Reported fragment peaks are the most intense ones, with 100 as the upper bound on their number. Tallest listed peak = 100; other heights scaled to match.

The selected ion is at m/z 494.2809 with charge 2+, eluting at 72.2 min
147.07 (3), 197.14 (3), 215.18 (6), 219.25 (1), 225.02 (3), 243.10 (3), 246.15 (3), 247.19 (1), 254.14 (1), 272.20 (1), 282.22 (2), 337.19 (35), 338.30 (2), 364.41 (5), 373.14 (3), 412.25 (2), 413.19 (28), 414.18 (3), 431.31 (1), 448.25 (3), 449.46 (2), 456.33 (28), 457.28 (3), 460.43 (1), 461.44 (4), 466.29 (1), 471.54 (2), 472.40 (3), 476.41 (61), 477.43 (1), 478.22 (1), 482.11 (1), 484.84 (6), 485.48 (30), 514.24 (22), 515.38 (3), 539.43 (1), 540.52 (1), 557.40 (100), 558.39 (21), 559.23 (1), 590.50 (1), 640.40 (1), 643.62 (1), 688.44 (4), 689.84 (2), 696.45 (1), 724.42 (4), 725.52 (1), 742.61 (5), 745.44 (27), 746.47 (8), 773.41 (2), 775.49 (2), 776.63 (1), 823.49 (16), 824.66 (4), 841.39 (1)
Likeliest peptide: ELGMTPLVK
Confidence: 0.99
Other possibilities: none in contention
Calculated monoisotopic mass: 986.5471 Da
Precursor mass error: +0.2 ppm
Share of listed intensity explained: 66%
Backbone bonds with an ion: 6 of 8
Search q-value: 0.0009
Source protein: acetyl-CoA C-acyltransferase (HNR31_001949, A0A7V9Z701)
Precursor neutral mass: 986.547 Da
Interpreted peaks: [(147.07, "y1"), (215.18, "a2"), (243.10, "b2"), (246.15, "y2"), (373.14, "y7++"), (413.19, "b4-H2O"), (414.18, "b4-H2O iso1"), (456.33, "y4"), (457.28, "y4 iso1"), (485.48, "precursor-H2O++"), (514.24, "b5-H2O"), (515.38, "b5-H2O iso1"), (557.40, "y5"), (558.39, "y5 iso1"), (688.44, "y6"), (724.42, "b7-H2O"), (725.52, "b7-H2O iso1"), (745.44, "y7"), (746.47, "y7 iso1"), (823.49, "b8-H2O"), (824.66, "b8-H2O iso1")]

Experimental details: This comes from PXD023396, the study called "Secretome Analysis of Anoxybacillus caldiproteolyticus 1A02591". Species: Thermaerobacillus caldiproteolyticus. Sample conditions: strain: 1A02591; material: culture supernatant (secretome); medium: casein medium (0.3% casein, 0.2% yeast extract, artificial seawater, pH 7.5); time: 12 h growth at 55°C; extract: TCA/acetone precipitated proteins, trypsin digest; genome: JAEILW000000000. Digestion enzyme: trypsin. Instrument: LTQ Orbitrap Elite (fragmentation by CID). The fragment scans are low resolution (about ±0.5 m/z).